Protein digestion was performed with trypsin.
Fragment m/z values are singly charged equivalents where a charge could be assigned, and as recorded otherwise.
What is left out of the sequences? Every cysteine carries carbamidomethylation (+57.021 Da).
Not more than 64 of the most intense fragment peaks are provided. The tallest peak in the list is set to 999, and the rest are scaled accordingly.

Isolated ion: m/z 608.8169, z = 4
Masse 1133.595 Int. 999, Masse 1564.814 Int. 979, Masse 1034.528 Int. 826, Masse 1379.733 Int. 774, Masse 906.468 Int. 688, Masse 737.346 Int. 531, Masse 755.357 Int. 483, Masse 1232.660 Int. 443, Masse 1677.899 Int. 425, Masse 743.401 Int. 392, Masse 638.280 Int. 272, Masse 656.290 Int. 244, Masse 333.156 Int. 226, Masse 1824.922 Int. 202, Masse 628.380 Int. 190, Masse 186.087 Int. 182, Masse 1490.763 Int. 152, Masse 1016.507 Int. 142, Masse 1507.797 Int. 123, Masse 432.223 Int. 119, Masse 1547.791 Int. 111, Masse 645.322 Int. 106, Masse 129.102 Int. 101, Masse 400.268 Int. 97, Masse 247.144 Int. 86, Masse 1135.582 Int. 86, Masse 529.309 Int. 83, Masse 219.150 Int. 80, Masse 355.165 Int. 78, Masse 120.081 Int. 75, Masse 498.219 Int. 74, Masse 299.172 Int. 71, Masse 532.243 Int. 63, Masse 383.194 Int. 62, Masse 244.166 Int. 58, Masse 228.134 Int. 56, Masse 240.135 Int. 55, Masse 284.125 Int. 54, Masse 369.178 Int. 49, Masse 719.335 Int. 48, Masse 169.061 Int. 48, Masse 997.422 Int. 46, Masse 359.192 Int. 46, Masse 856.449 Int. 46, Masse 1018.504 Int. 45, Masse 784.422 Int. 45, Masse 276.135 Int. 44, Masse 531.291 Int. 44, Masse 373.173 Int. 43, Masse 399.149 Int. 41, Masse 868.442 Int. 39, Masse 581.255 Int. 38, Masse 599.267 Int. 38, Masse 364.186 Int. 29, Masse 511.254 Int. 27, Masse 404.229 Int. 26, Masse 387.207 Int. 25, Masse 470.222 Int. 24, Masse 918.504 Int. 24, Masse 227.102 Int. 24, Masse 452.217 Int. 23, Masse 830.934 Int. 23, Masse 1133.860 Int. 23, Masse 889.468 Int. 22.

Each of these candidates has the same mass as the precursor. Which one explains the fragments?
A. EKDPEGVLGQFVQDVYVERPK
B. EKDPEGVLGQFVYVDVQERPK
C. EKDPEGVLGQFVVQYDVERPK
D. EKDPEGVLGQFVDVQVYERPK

C fits best. b and y ions matched to peaks: 16 for A, 15 for B, 19 for C and 15 for D.

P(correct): 99%
Explained peaks: 244.17 (y2 +PK) | 400.27 (y3 +R) | 529.31 (y4 +E) | 628.38 (y5 +V) | 743.40 (y6 +D) | 906.47 (y7 +Y) | 1034.53 (y8 +Q) | 1133.60 (y9 +V) | 1232.66 (y10 +V) | 1379.73 (y11 +F) | 1507.80 (y12 +Q) | 1564.81 (y13 +G) | 1677.90 (y14 +L) | 373.17 (b3 +EKD) | 470.22 (b4 +P) | 599.27 (b5 +E) | 656.29 (b6 +G) | 755.36 (b7 +V) | 868.44 (b8 +L) | 129.10 (y1-H2O) | 1490.76 (y12-NH3) | 1547.79 (y13-NH3) | 830.93 (y14-NH3^2) | 240.14 (b2-H2O) | 355.17 (b3-H2O) | 452.22 (b4-H2O) | 227.10 (b4-NH3^2) | 581.26 (b5-H2O) | 638.28 (b6-H2O) | 737.35 (b7-H2O) | 369.18 (b7-H2O^2) | 186.09 (GQ internal) | 219.15 (FV-CO internal) | 228.13 (VQ internal) | 247.14 (FV internal) | 276.14 (QF internal) | 284.13 (PEG internal) | 299.17 (LGQ internal) | 333.16 (GQF internal) | 383.19 (PEGV internal) | 399.15 (DPEG internal) | 432.22 (GQFV internal) | 120.08 (immonium F)